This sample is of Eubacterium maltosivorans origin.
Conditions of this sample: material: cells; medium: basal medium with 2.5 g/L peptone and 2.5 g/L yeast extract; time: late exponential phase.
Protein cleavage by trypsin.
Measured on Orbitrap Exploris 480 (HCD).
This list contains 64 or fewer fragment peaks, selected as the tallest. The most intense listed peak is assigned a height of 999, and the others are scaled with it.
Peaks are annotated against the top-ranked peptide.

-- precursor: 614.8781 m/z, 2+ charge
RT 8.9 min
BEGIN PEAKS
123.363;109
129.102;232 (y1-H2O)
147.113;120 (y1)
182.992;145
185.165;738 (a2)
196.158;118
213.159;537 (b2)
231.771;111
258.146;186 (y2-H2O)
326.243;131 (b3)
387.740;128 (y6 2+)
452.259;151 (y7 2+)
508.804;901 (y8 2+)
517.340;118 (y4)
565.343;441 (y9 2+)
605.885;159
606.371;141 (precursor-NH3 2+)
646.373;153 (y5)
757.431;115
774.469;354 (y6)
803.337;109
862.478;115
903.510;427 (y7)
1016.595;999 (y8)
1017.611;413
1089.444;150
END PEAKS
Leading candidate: VILEKEIKEK
How sure: very strong, 99%
Modifications: none
Intensity explained: 79%
Backbone bonds with an ion: 7 of 9
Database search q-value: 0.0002
Measured neutral mass: 1227.742 Da
Residues the ladder does not order: I7-E9